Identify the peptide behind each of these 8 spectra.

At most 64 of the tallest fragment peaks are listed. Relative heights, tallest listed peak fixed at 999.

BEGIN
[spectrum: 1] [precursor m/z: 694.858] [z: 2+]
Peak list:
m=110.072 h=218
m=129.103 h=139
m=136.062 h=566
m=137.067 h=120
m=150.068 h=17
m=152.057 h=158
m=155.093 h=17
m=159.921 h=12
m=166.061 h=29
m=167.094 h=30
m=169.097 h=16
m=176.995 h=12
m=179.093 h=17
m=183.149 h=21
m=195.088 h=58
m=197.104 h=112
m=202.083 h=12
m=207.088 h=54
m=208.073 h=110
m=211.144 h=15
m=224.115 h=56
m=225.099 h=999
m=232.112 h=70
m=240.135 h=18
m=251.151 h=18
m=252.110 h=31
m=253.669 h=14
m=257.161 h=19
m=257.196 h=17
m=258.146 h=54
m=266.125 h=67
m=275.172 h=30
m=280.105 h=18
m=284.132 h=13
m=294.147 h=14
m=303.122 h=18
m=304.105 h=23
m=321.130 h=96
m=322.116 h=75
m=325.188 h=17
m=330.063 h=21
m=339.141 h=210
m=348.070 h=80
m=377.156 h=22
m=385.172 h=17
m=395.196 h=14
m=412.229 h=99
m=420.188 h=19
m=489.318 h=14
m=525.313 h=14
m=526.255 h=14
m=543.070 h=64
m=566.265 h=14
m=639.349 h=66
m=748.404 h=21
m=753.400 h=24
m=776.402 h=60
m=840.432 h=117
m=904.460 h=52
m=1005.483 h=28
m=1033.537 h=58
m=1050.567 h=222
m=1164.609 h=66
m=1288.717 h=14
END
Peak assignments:
y2 +QK	275.172
y3 +H	412.229
y4 +L	525.313
y6 +NN	753.400
y7 +S	840.432
y9 +PI	1050.567
y10 +N	1164.609
b2 +SH	225.099
b3 +N	339.141
y1-18	129.103
y2-18	257.161
y2-17	258.146
y9-17	1033.537
b2-18	207.088
b3-18	321.130
b3-17	322.116
a2	197.104
int. PI-28	183.149
int. SN	202.083
int. PI	211.144
int. HN-28	224.115
int. LH	251.151
int. HN	252.110
int. HQ	266.125
int. NPI	325.188
int. PISNNL	639.349
imm H	110.072
Peptide matches: {"SHNPISNNLHQK": "almost certain, 99%"}
Monoisotopic mass: 1387.6957 Da

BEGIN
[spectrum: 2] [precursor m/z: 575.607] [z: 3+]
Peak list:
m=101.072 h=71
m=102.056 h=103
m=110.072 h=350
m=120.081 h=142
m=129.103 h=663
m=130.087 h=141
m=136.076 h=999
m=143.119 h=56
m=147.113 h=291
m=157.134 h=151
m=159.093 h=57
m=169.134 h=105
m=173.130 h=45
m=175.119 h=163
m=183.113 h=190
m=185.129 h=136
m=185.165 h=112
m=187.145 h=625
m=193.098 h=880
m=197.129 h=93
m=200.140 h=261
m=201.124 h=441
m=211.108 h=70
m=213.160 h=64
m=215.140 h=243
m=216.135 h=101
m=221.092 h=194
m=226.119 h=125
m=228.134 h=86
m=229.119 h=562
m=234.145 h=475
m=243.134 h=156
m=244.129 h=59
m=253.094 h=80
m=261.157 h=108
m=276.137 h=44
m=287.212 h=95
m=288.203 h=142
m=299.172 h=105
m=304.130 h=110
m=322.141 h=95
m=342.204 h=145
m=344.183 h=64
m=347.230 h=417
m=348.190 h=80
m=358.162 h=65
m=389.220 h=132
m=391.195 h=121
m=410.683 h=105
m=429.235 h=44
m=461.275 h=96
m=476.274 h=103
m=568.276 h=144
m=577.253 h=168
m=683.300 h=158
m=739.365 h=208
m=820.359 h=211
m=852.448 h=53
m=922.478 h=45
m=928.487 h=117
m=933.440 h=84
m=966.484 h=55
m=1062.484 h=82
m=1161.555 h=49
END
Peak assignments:
y1 +K	147.113
y2 +N	261.157
y5 +GSY	568.276
y6 +D	683.300
y7 +H	820.359
y7^2+	410.683
y8 +I	933.440
y9 +E	1062.484
y10 +V	1161.555
b2 +GY	221.092
b3 +T	322.141
y1-18	129.103
y1-17	130.087
y2-17	244.129
b3-18	304.130
a2	193.098
int. IEV	342.204
int. TIE	344.183
int. EVE	358.162
imm E	102.056
imm H	110.072
imm Y	136.076
Peptide matches: {"GYTIEVEIHDGSYNK": "almost certain, 99%"}
Monoisotopic mass: 1723.8053 Da

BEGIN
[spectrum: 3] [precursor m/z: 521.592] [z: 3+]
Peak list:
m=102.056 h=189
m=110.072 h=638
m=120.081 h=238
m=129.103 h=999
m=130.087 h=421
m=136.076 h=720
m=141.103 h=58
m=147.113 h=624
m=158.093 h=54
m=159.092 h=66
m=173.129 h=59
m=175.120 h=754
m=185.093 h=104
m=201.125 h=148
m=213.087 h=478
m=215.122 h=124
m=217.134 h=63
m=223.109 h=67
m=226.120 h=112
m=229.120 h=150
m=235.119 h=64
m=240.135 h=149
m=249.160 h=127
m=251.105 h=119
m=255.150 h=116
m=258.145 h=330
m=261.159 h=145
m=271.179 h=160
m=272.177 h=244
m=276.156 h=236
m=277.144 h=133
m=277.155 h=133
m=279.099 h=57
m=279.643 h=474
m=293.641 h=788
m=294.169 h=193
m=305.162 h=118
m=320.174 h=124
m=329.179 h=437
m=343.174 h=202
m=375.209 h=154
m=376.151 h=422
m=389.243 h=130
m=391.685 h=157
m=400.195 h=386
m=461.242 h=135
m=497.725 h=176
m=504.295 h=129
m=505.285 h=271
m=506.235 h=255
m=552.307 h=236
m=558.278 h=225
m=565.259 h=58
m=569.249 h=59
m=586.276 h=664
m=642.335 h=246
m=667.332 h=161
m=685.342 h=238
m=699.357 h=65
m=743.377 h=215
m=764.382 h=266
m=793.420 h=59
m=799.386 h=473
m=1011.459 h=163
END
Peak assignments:
y1 +K	147.113
y2 +E	276.156
y3 +I	389.243
y4 +Y	552.307
y5 +D	667.332
y6 +P	764.382
b2 +HR	294.169
b3^2+ +Y	229.120
b4 +E	586.276
b4^2+	293.641
b5 +V	685.342
b5^2+	343.174
b6 +N	799.386
b6^2+	400.195
b8 +PD	1011.459
b8^2+	506.235
y1-18	129.103
y1-17	130.087
y2-18	258.145
b2-17	277.144
b4-17	569.249
b6-17^2+	391.685
b8-17^2+	497.725
a4	558.278
int. PD-28	185.093
int. PD	213.087
int. YI-28	249.160
int. DY-28	251.105
int. YI	277.155
int. DY	279.099
int. RY	320.174
int. PDY	376.151
imm E	102.056
imm H	110.072
imm Y	136.076
Peptide matches: {"HRYEVNPDYIEK": "almost certain, 99%"}
Monoisotopic mass: 1561.7525 Da

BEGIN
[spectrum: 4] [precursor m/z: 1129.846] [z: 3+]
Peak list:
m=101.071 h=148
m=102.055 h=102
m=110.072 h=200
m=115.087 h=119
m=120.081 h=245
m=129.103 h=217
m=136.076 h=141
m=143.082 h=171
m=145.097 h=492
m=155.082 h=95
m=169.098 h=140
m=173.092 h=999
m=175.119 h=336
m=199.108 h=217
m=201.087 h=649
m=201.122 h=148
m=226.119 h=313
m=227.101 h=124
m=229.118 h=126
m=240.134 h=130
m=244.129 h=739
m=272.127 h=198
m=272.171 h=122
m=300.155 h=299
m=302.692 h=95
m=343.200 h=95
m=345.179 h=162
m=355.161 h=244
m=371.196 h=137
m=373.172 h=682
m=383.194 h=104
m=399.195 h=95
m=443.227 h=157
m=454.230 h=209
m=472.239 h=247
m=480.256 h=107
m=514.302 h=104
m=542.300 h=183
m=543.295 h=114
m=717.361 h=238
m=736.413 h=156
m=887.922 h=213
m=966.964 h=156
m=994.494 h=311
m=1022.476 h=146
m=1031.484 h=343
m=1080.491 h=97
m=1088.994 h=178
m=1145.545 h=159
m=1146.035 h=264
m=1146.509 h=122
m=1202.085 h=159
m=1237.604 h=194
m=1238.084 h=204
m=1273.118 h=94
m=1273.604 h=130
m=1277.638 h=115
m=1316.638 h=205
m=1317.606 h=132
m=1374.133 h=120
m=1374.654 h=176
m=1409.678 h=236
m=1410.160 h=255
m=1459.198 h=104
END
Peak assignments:
y1 +R	175.119
y4 +TGF	480.256
y7 +AGK	736.413
y9 +EE	994.494
b2 +TA	173.092
b3 +A	244.129
b4 +E	373.172
b5 +V	472.239
y13-98^2+	717.361
y16-98^2+	887.922
y18-98^2+	966.964
y19-98^2+	1031.484
y20-98^2+	1088.994
y22-98^2+	1202.085
y24-98^2+	1273.118
y25-98^2+	1316.638
y26-98^2+	1374.133
y28-98^2+	1459.198
b2-18	155.082
b3-18	226.119
b4-18	355.161
b5-18	454.230
a2	145.097
a4	345.179
int. AA-28	115.087
int. AA	143.082
int. TP	199.108
int. AE	201.087
int. EV-28	201.122
int. PE	227.101
int. EV	229.118
int. AEV	300.155
int. SAAL	343.200
imm E	102.055
imm F	120.081
Peptide matches: {"TAAEVADSAALLDEGTPEDRVS[+79.9663]DEEAGKTGFR": "almost certain, 98%"}
Monoisotopic mass: 3386.5151 Da

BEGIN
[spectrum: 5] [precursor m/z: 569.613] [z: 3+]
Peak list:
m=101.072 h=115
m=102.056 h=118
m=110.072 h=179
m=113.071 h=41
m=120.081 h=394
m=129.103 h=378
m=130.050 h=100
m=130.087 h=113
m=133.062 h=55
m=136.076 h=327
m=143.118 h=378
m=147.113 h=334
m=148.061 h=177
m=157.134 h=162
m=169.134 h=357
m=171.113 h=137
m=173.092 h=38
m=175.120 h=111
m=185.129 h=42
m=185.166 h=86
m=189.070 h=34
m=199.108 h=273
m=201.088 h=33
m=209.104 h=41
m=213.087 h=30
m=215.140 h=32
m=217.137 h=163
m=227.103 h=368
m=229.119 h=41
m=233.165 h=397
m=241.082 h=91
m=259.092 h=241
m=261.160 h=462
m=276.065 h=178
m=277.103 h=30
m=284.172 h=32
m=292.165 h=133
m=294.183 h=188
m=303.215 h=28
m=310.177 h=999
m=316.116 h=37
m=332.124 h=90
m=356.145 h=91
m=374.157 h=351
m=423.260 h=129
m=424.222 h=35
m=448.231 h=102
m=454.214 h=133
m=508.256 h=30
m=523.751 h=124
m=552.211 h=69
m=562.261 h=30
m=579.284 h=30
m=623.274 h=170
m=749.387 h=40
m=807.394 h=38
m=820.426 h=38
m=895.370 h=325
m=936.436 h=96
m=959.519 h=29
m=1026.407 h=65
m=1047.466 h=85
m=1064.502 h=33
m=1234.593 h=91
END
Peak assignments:
y1 +E	148.061
y2 +E	277.103
y3 +P	374.157
b2 +AV	171.113
b7	749.387
b8 +A	820.426
b12	1234.593
y1-18	130.050
y2-18	259.092
y3-18	356.145
a2	143.118
imm Q	101.072
imm E	102.056
imm H	110.072
Peptide matches: {"AVQEAIHAGEIDVPEE": "highly likely, 90%"}
Monoisotopic mass: 1705.8159 Da

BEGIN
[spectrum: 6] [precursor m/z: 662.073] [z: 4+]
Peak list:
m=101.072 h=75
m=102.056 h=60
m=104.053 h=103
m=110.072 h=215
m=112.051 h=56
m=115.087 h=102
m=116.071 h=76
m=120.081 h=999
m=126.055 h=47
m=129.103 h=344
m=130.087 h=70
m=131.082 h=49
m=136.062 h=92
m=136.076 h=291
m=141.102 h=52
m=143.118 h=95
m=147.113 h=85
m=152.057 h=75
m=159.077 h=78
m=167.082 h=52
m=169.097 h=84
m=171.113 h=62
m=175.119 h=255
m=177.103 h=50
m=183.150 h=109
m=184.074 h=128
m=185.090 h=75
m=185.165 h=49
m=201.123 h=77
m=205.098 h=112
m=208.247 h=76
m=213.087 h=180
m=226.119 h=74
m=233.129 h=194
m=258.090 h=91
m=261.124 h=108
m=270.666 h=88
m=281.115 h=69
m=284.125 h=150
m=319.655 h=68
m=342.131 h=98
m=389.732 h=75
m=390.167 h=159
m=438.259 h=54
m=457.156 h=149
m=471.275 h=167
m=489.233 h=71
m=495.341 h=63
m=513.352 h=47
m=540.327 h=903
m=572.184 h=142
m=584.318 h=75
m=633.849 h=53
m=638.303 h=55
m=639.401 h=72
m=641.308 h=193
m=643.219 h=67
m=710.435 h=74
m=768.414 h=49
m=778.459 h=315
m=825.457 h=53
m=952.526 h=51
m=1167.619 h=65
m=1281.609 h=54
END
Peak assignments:
y1 +R	175.119
y5	638.303
y5^2+	319.655
b4	495.341
b7 +PAD	778.459
b7^2+	389.732
b8^2+ +P	438.259
b10 +YE	1167.619
b10^2+	584.318
b11^2+ +V	633.849
y5-98	540.327
y5-98^2+	270.666
y6-98	639.401
y7-98	710.435
y8-98	825.457
y12-98	1281.609
y12-98^2+	641.308
int. PAD	284.125
int. PDE	342.131
int. PYE	390.167
int. PDED	457.156
int. PYEV	489.233
int. PDEDD	572.184
int. PDEDDA	643.219
imm E	102.056
imm Y	136.076
Peptide matches: {"KRPLPADPYEVPDEDDAVPS[+79.9663]AKR": "highly likely, 90%"}
Monoisotopic mass: 2644.2534 Da

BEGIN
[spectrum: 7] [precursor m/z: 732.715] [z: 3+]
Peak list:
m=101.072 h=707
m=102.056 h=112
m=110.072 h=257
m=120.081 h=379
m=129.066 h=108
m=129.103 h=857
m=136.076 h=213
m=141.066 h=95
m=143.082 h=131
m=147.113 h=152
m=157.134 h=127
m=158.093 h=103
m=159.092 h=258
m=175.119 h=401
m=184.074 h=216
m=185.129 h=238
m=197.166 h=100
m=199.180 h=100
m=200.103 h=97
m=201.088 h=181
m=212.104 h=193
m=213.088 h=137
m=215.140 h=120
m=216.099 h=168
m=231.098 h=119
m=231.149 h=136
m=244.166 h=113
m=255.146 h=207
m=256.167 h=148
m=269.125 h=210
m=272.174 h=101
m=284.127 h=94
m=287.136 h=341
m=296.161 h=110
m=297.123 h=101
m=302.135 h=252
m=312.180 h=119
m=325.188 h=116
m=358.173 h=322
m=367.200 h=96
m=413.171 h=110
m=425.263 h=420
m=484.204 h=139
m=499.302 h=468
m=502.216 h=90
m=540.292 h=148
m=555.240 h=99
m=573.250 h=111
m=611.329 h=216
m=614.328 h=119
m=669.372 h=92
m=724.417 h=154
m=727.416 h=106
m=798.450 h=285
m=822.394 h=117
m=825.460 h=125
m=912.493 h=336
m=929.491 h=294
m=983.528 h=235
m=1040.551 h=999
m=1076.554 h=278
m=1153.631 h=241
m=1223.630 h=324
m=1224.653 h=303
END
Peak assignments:
y1 +R	175.119
y2 +H	312.180
y3 +L	425.263
y4 +D	540.292
y5 +A	611.329
y6 +L	724.417
y7 +T	825.460
y8 +S	912.493
y9 +A	983.528
y10 +G	1040.551
y11 +I	1153.631
b3 +ASQ	287.136
b4 +A	358.173
y1-17	158.093
b2-18	141.066
b3-18	269.125
int. GAS	216.099
int. ALA	256.167
int. AET-18	284.127
int. AET	302.135
imm Q	101.072
imm E	102.056
imm H	110.072
Peptide matches: {"ASQALAAETEAIGASTLADLHR": "almost certain, 99%"}
Monoisotopic mass: 2195.1182 Da

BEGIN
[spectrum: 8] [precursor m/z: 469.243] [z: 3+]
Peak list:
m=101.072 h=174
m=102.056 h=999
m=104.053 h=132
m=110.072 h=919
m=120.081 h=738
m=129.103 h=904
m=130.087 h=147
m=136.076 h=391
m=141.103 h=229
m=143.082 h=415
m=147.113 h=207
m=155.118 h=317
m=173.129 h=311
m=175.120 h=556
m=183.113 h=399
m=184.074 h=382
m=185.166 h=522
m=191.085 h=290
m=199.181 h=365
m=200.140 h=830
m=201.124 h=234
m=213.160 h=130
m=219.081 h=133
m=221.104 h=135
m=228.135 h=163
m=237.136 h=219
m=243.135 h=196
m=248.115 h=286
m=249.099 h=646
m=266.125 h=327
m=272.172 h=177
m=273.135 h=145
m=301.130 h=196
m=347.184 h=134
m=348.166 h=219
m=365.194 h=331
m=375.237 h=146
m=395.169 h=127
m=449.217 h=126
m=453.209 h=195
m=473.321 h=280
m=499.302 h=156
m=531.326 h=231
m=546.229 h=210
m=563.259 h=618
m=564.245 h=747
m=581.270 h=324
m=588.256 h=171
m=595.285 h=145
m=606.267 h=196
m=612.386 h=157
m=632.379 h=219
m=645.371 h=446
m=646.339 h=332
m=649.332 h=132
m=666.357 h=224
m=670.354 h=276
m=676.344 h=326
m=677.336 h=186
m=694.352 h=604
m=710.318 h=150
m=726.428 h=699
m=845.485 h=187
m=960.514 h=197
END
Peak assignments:
y1 +R	175.120
y4 +KIG	473.321
y6 +GD	645.371
y8 +SI	845.485
y9 +D	960.514
y12^2+ +ISM	646.339
b2 +NI	228.135
a2	200.140
imm M	104.053
Peptide matches: {"NISMDSIGDKIGR": "almost certain, 99%"}
Monoisotopic mass: 1404.7031 Da

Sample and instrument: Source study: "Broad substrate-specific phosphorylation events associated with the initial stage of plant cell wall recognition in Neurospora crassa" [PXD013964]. The sample is from Neurospora crassa. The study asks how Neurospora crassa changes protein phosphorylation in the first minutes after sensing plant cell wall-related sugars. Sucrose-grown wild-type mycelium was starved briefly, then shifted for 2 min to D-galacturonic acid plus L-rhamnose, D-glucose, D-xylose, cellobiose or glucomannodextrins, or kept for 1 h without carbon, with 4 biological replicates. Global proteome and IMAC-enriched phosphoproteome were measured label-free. Digested with trypsin. Instrument used: Q Exactive.